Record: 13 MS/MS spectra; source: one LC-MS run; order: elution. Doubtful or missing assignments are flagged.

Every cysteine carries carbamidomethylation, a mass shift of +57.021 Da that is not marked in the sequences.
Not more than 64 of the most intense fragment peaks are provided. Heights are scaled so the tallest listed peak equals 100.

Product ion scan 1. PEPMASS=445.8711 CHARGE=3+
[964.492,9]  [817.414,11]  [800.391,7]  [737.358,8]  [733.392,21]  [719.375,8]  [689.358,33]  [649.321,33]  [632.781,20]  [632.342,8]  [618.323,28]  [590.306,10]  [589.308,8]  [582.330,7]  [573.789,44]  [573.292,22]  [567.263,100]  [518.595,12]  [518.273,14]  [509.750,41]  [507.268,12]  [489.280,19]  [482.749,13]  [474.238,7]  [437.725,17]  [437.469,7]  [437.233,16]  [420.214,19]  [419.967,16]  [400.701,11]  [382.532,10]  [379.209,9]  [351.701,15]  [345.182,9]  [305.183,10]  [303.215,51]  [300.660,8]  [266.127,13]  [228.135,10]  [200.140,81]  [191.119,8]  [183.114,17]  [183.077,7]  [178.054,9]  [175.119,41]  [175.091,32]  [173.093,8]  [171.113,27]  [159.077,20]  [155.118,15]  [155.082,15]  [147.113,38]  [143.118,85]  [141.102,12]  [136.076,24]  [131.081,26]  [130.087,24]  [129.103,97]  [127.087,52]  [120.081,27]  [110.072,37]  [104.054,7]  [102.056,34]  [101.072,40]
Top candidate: AMDSNDLERER
Conf.: favoured
Other contenders: AMDSNDIERER [outside chance]
Measured neutral mass: 1334.591 Da
Fragment annotation for the leading candidate: 175.12 is y1; 589.31 is y4; 351.70 is y5++; 817.41 is y6; 509.75 is y8++; 567.26 is y9++; 632.78 is y10++; 800.39 is y6-NH3; 400.70 is y6-NH3++; 175.09 is a2; 102.06 is imm(E); 104.05 is imm(M)
Looks chimeric with: NIGAHLQTEQAEADKR (4+, m/z 445.98): 228.14 is b2; 303.22 is y2; 489.28 is y4; 618.32 is y5; 689.36 is y6; 964.49 is b9

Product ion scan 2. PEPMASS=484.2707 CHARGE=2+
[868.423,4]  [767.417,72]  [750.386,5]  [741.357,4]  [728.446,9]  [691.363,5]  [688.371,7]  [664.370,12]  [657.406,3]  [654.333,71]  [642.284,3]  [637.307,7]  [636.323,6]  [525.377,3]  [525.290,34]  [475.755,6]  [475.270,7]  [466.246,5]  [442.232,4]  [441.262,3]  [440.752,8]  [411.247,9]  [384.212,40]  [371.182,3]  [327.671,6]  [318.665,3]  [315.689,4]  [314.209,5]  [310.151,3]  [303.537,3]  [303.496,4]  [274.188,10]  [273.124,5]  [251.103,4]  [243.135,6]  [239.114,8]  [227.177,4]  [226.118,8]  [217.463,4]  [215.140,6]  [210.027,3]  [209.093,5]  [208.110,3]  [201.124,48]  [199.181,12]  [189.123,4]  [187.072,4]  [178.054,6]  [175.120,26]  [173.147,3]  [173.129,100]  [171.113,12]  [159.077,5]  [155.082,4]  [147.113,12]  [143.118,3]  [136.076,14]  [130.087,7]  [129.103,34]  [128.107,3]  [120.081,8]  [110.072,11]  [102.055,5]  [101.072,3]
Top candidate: TVLEGGHVR
Conf.: probable
Share of listed intensity explained: 66% | Measured neutral mass: 966.527 Da
Fragment annotation: 175.12 is y1; 274.19 is y2; 411.25 is y3; 525.29 is y5; 654.33 is y6; 327.67 is y6++; 767.42 is y7; 384.21 is y7++; 201.12 is b2; 314.21 is b3; 636.32 is y6-H2O; 637.31 is y6-NH3; 318.67 is y6-H2O++; 750.39 is y7-NH3; 173.13 is a2; 475.27 is parent-H2O++; 475.76 is parent-NH3++; 159.08 is EG-CO internal; 187.07 is EG internal; 215.14 is LE-CO internal; 243.14 is LE internal; 102.06 is imm(E); 110.07 is imm(H)

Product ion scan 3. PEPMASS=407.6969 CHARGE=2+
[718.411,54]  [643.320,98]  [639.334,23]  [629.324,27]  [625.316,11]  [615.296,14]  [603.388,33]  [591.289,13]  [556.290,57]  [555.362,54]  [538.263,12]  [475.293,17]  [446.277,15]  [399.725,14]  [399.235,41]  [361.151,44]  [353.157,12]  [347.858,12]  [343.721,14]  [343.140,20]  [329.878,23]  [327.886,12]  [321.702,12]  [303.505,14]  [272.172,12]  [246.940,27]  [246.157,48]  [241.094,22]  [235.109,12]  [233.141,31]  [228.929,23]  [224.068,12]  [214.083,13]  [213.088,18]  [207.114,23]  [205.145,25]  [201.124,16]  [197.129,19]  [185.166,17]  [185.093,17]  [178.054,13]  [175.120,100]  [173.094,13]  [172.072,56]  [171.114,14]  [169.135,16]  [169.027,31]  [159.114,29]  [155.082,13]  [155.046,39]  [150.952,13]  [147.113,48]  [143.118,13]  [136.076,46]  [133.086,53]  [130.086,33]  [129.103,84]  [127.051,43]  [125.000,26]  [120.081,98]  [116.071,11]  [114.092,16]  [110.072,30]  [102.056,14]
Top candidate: GNSFYAR
Conf.: uncertain
Measured neutral mass: 813.379 Da
Fragment annotation: 175.12 is y1; 246.16 is y2; 556.29 is y4; 643.32 is y5; 172.07 is b2; 625.32 is y5-H2O; 155.05 is b2-NH3; 241.09 is b3-H2O; 120.08 is imm(F); 136.08 is imm(Y)

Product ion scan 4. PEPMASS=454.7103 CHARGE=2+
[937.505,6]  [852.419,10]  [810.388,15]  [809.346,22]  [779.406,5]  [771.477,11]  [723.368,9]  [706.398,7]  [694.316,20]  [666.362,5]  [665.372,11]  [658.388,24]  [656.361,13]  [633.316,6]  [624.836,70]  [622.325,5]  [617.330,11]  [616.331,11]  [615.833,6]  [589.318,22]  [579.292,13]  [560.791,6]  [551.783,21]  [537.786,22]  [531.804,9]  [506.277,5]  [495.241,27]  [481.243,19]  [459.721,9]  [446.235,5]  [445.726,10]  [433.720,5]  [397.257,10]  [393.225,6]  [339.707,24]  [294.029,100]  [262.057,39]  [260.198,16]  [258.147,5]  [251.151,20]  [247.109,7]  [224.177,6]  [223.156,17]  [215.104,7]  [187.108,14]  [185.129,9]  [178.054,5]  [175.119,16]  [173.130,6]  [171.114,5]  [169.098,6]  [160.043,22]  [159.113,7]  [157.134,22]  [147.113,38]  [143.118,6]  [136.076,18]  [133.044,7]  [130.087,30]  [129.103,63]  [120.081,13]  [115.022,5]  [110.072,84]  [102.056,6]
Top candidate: VDDGEAFR
Conf.: favoured
Measured neutral mass: 907.406 Da
Fragment annotation: 175.12 is y1; 393.23 is y3; 579.29 is y5; 694.32 is y6; 809.35 is y7; 215.10 is b2; 187.11 is a2; 102.06 is imm(E); 120.08 is imm(F)

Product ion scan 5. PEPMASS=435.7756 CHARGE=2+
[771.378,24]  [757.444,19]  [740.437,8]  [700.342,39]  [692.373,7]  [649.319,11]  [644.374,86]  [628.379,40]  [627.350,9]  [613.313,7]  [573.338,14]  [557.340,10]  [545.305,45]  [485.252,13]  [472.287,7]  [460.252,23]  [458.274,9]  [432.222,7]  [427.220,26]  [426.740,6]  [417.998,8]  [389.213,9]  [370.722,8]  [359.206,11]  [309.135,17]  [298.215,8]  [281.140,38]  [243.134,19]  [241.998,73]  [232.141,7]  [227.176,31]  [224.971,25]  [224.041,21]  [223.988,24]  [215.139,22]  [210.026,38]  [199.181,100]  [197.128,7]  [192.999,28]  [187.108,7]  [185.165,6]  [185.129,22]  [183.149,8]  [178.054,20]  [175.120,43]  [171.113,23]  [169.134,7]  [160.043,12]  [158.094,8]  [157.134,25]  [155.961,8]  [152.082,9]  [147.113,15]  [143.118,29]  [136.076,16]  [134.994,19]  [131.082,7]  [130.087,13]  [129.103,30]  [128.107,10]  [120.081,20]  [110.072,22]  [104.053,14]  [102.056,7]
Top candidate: IIAIANQK
Conf.: probable
Share of listed intensity explained: 27% | Measured neutral mass: 869.537 Da
Fragment annotation: 147.11 is y1; 389.21 is y3; 460.25 is y4; 573.34 is y5; 644.37 is y6; 227.18 is b2; 298.22 is b3; 129.10 is y1-H2O; 130.09 is y1-NH3; 627.35 is y6-NH3; 740.44 is y7-NH3; 370.72 is y7-NH3++; 199.18 is a2

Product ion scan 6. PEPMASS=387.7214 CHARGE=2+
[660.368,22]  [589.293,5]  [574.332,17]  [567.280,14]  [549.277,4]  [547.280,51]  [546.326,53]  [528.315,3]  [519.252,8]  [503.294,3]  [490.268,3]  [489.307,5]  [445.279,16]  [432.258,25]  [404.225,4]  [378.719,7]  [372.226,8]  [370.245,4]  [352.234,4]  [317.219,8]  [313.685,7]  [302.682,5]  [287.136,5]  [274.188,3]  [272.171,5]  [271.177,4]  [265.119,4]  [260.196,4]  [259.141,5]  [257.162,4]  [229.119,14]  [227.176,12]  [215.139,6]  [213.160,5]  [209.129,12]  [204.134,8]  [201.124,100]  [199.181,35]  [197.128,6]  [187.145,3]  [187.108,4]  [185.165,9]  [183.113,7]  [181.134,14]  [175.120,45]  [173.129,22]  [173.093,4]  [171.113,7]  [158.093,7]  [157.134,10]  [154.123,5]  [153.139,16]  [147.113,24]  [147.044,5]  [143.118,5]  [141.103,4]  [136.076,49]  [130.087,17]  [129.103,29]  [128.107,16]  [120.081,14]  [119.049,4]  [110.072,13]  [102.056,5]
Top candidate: LDGATGLK
Conf.: favoured
Measured neutral mass: 773.428 Da
Fragment annotation: 147.11 is y1; 260.20 is y2; 317.22 is y3; 489.31 is y5; 546.33 is y6; 229.12 is b2; 129.10 is y1-H2O; 130.09 is y1-NH3; 528.32 is y6-H2O; 201.12 is a2; 378.72 is parent-H2O++; 287.14 is GATG internal

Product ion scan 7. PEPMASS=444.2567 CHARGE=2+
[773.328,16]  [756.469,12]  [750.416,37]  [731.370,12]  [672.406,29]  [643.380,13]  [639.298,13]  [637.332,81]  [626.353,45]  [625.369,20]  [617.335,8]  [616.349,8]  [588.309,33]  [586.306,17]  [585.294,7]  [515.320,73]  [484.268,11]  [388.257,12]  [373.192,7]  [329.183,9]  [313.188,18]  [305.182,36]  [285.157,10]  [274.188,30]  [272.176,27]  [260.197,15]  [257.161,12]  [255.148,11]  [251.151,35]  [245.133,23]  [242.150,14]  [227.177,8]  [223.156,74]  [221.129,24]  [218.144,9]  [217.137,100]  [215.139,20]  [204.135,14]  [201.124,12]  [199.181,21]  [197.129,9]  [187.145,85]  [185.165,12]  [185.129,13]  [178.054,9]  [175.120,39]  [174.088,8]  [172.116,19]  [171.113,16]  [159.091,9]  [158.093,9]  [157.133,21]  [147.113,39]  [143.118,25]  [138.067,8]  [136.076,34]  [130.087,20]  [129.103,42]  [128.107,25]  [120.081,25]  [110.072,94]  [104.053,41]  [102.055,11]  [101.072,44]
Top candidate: MLQPITGK
Conf.: probable
Share of listed intensity explained: 34% | Measured neutral mass: 886.499 Da
Fragment annotation: 147.11 is y1; 204.14 is y2; 305.18 is y3; 515.32 is y5; 643.38 is y6; 756.47 is y7; 245.13 is b2; 373.19 is b3; 129.10 is y1-H2O; 130.09 is y1-NH3; 201.12 is y4-NH3++; 625.37 is y6-H2O; 626.35 is y6-NH3; 313.19 is y6-H2O++; 217.14 is a2; 101.07 is imm(Q); 104.05 is imm(M)

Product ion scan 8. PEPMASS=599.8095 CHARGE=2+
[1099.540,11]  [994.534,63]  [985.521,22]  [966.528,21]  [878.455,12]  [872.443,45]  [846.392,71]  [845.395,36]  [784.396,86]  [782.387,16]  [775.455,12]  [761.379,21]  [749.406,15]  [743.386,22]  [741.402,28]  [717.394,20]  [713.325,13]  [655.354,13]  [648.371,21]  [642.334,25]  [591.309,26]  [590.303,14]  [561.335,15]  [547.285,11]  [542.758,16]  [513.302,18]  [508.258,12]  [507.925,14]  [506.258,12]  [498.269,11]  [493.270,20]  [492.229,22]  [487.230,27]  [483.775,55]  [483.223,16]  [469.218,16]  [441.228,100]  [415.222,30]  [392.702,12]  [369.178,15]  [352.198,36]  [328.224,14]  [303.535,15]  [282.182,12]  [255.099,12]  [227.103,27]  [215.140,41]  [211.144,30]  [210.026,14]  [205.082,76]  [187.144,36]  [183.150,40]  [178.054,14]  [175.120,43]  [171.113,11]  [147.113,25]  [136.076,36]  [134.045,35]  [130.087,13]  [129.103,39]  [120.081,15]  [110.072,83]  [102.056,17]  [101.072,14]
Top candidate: unknown
Measured neutral mass: 1197.604 Da

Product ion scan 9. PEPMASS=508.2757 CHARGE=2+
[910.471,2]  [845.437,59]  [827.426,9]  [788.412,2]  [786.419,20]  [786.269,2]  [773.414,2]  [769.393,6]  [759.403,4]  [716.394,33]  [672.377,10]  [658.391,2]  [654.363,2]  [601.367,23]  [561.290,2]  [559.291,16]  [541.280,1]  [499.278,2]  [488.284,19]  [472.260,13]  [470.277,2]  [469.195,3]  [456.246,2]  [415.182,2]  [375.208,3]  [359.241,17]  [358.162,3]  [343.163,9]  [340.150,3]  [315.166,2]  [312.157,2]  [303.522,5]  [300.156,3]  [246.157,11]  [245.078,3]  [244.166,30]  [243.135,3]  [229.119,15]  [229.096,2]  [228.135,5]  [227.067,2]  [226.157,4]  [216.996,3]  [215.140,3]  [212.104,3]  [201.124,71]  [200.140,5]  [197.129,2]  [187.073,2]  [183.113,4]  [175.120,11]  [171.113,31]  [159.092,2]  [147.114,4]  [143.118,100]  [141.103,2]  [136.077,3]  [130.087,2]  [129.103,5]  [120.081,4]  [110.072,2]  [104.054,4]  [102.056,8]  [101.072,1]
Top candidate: GIEDLELAR
Conf.: secure
Share of listed intensity explained: 68% | Measured neutral mass: 1014.537 Da
Fragment annotation: 175.12 is y1; 246.16 is y2; 359.24 is y3; 488.28 is y4; 601.37 is y5; 716.39 is y6; 845.44 is y7; 171.11 is b2; 300.16 is b3; 415.18 is b4; 470.28 is y4-H2O; 827.43 is y7-H2O; 143.12 is a2; 201.12 is DL-CO internal; 215.14 is IE-CO internal; 227.07 is ED-H2O internal; 229.12 is DL internal; 243.14 is IE internal; 245.08 is ED internal; 340.15 is IED-H2O internal; 358.16 is IED internal; 102.06 is imm(E)

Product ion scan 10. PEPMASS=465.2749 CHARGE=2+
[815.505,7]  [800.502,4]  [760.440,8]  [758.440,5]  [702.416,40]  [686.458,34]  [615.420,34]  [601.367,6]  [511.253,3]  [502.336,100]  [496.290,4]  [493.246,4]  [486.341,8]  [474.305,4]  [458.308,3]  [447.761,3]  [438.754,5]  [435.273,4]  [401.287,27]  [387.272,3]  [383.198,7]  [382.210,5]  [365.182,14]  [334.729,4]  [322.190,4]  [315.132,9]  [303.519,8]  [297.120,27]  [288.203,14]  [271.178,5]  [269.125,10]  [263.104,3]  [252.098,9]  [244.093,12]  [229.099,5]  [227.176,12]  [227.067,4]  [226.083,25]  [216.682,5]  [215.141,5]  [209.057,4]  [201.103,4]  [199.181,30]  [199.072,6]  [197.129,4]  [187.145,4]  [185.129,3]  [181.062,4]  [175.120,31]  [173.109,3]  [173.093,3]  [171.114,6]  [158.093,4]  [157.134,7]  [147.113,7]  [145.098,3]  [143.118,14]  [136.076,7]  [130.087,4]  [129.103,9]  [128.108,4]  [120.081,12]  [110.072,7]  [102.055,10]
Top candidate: ENALTLLR
Conf.: secure
Share of listed intensity explained: 60% | Measured neutral mass: 928.535 Da
Fragment annotation: 175.12 is y1; 288.20 is y2; 401.29 is y3; 502.34 is y4; 615.42 is y5; 686.46 is y6; 800.50 is y7; 244.09 is b2; 315.13 is b3; 158.09 is y1-NH3; 271.18 is y2-NH3; 334.73 is y6-H2O++; 226.08 is b2-H2O; 227.07 is b2-NH3; 297.12 is b3-H2O; 511.25 is b5-H2O; 102.06 is a1; 157.13 is AL-CO internal; 185.13 is AL internal; 187.15 is LT-CO internal; 197.13 is LT-H2O internal; 199.18 is LL-CO internal; 215.14 is LT internal; 227.18 is LL internal

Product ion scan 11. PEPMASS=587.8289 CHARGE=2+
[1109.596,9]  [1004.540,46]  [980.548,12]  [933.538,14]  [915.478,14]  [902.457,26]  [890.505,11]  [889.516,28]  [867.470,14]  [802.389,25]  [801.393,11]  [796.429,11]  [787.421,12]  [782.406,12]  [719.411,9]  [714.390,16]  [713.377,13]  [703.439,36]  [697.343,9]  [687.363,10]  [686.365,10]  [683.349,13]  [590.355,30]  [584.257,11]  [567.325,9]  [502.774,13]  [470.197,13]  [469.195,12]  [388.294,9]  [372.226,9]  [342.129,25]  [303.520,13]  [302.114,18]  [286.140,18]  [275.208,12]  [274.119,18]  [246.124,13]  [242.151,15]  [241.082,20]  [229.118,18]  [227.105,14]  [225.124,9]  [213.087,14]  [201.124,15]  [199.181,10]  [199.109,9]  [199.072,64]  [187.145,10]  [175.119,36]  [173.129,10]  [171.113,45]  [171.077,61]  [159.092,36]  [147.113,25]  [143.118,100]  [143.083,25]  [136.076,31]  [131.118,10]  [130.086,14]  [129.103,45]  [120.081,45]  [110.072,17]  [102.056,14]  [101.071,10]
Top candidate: unidentified
Measured neutral mass: 1173.643 Da

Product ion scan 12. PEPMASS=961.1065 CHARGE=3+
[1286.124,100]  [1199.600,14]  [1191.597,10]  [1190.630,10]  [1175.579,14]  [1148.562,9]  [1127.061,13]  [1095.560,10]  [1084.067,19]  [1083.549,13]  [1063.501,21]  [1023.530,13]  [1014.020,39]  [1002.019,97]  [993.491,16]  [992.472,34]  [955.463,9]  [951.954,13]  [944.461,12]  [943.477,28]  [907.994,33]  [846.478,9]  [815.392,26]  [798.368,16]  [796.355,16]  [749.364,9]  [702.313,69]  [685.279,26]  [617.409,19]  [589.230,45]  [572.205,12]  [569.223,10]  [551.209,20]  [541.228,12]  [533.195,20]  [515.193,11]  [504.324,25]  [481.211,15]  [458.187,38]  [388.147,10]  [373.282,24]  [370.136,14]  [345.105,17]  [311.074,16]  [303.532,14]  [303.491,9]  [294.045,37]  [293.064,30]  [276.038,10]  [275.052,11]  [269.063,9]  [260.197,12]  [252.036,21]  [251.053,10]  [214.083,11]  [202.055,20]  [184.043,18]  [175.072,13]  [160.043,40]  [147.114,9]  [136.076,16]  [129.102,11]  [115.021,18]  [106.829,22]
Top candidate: none found
Measured neutral mass: 2880.298 Da

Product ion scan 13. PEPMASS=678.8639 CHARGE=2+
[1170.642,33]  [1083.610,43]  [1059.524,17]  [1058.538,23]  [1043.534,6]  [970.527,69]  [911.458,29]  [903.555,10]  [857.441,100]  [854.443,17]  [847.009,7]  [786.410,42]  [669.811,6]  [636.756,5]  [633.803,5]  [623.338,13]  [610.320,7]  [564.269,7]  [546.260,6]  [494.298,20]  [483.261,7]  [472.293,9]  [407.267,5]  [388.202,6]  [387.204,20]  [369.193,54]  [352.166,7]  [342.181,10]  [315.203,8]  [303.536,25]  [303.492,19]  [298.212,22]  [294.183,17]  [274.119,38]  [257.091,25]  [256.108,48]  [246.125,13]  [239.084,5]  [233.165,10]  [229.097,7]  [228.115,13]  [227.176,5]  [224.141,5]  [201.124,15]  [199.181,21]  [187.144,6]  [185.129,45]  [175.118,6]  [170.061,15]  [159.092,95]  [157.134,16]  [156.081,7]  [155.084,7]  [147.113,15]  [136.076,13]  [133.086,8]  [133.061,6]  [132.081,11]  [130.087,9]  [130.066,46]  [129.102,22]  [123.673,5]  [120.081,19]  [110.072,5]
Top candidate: WSLIAYESLFK
Conf.: secure
Share of listed intensity explained: 66% | Measured neutral mass: 1355.713 Da
Fragment annotation: 147.11 is y1; 294.18 is y2; 407.27 is y3; 494.30 is y4; 623.34 is y5; 786.41 is y6; 857.44 is y7; 970.53 is y8; 1083.61 is y9; 1170.64 is y10; 274.12 is b2; 387.20 is b3; 129.10 is y1-H2O; 130.09 is y1-NH3; 256.11 is b2-H2O; 369.19 is b3-H2O; 246.13 is a2; 157.13 is IA-CO internal; 185.13 is IA internal; 199.18 is LI-CO internal; 201.12 is SL internal; 227.18 is LI internal; 298.21 is LIA internal; 120.08 is imm(F); 136.08 is imm(Y); 159.09 is imm(W)

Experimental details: Material from Cohnella sp. was analysed. A xanthan-degrading Cohnella sp. isolate from spoiled food thickener was grown on LB, glucose mineral medium or xanthan mineral medium. Culture supernatant secretomes (three biological replicates per medium) were compared by label-free proteomics to find xanthan-induced enzymes, leading to the xanthanase CspXan9 and its novel CBM66 xanthan-binding module. Sample conditions: strain: 56 VKM B-36720; genome: JAZDQE000000000; material: culture supernatant (secretome); extract: in-gel tryptic digest. Enzymatic digestion was performed using trypsin. Acquisition: HCD on Q Exactive HF.